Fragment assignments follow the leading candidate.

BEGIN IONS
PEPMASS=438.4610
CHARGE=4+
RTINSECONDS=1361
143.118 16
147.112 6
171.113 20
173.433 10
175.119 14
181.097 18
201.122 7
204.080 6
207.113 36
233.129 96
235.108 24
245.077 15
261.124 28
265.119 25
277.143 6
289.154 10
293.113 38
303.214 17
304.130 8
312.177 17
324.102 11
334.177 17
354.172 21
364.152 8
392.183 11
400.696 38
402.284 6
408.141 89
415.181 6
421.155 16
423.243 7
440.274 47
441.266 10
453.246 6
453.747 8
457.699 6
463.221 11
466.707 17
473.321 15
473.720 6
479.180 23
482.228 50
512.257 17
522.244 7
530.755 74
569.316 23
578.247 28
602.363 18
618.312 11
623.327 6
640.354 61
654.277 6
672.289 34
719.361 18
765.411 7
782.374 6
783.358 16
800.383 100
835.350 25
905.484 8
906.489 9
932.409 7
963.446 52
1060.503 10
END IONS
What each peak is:
y1 +K: 147.112
y2 +R: 303.214
y3 +H: 440.274
y4 +E: 569.316
y5 +A: 640.354
y6 +C(cam): 800.383
y6++: 400.696
y7 +Y: 963.446
y7++: 482.228
y8 +P: 1060.503
y8++: 530.755
y8+++: 354.172
b2 +VA: 171.113
b3 +Y: 334.177
b4 +E: 463.221
b5 +D: 578.247
y3-NH3: 423.243
y5-NH3: 623.327
y6-H2O: 782.374
y6-NH3: 783.358
y6-NH3++: 392.183
y8-NH3++: 522.244
a2: 143.118
internal AY-CO: 207.113
internal PY-CO: 233.129
internal AY: 235.108
internal ED: 245.077
internal PY: 261.124
internal YE-CO: 265.119
internal YE: 293.113
internal YC(cam): 324.102
internal AYE: 364.152
internal YED: 408.141
internal PYC(cam): 421.155
internal AYED: 479.180
Putative peptide: VAYEDIPYC(cam)AEHRK [confident, 99%]
Modifications: carbamidomethylation on C9
Elemental formula: C77H115N21O24S
Calculated mass: 1749.8145 Da
Precursor error: +0.3 ppm
Matched intensity: 76%
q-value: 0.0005
From protein: ABC transporter, solute-binding protein (HMPREF0397_0709, D5RBX4)
Position in protein: 327-340
Species: Fusobacterium nucleatum
Measured neutral mass: 1749.815 Da

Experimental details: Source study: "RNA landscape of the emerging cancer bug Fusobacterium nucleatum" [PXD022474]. The specimen is from Fusobacterium nucleatum subsp. nucleatum ATCC 23726. Proteins alkylated, acetone precipitated and trypsin digested; peptides desalted and analysed by nano LC-MS/MS on an Orbitrap Fusion with PicoView ion source. Sample conditions: strain: ATCC 23726. Digestion protease: trypsin. Instrument: Orbitrap Fusion, HCD.